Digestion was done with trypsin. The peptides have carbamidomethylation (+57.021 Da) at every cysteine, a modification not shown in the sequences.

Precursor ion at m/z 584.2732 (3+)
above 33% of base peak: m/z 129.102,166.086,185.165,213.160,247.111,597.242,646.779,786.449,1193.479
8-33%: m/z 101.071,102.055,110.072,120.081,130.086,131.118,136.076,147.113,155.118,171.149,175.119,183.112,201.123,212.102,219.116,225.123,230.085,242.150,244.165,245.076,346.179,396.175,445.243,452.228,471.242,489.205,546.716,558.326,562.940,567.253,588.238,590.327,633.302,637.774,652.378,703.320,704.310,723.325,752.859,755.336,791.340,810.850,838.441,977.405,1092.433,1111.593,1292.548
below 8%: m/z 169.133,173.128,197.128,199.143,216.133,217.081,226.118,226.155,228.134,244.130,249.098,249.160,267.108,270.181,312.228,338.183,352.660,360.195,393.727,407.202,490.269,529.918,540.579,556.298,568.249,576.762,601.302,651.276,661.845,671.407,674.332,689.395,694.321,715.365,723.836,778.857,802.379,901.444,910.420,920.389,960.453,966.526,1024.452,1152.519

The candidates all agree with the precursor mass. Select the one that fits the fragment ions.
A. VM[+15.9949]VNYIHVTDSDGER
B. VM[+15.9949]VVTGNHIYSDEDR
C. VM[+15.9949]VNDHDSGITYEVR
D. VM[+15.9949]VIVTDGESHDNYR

Pick D, VM[+15.9949]VIVTDGESHDNYR. Series b and y, matched ions: 5 for A, 6 for B, 5 for C and 22 for D.

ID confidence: 99%
Marked peaks: 175.119 y1; 338.183 y2; 452.228 y3; 567.253 y4; 704.310 y5; 352.660 y5++; 791.340 y6; 396.175 y6++; 920.389 y7; 977.405 y8; 489.205 y8++; 1092.433 y9; 546.716 y9++; 1193.479 y10; 597.242 y10++; 1292.548 y11; 646.779 y11++; 703.320 y12++; 752.859 y13++; 247.111 b2; 346.179 b3; 558.326 b5; 588.238 y10-H2O++; 637.774 y11-H2O++; 694.321 y12-H2O++; 183.112 b2-CH4SO; 219.116 a2; 562.940 precursor-CH4SO+++; 312.228 int VIV; 360.195 int M[+15.9949]VI; 102.055 imm. E; 110.072 imm. H; 136.076 imm. Y
Probably mixed in: RAPVIDADKPVSSQLR [z=3] - 590.327 y5; 652.378 b6; 689.395 y6; 786.449 y7; 838.441 b8